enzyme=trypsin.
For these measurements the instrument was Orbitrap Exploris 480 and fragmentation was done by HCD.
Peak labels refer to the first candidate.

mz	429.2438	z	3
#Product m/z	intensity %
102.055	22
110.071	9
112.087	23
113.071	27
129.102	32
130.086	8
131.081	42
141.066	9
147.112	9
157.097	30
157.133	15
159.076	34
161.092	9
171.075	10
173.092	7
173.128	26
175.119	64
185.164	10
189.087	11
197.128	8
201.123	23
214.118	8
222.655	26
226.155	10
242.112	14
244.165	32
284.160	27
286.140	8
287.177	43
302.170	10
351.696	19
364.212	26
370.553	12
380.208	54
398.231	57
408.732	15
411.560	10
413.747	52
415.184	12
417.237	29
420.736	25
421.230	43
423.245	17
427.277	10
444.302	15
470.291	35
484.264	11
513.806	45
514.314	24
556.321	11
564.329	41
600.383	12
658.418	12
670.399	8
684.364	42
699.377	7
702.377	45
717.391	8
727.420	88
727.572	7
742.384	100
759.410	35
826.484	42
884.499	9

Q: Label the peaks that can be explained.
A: 147.112 -> y1 +K, 244.165 -> y2 +P, 670.399 -> y6, 727.420 -> y7 +G, 364.212 -> y7^2, 826.484 -> y8 +V, 413.747 -> y8^2, 470.291 -> y9^2 +L, 513.806 -> y10^2 +S, 564.329 -> y11^2 +T, 159.076 -> b2 +GT, 129.102 -> y1-18, 130.086 -> y1-17, 226.155 -> y2-18, 141.066 -> b2-18, 242.112 -> b3-18, 131.081 -> a2, 423.245 -> precursor-18^3, 214.118 -> internal-VGG, 284.160 -> internal-TSL-18, 302.170 -> internal-TSL, 112.087 -> imm(R-17)

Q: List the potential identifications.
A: GTTSLVGGNRVPK (0.99)

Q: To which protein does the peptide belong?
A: Corrinoid adenosyltransferase (DWX27_17050, A0A3E4IQC7, Bacteroides intestinalis), residues 11 to 23.

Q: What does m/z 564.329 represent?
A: Assignment for m/z 564.329: y11^2, i.e. the last 11 residues (TSLVGGNRVPK), charge 2+.

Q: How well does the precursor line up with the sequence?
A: That is an error of -4.2 ppm, since the calculated m/z is 429.2456.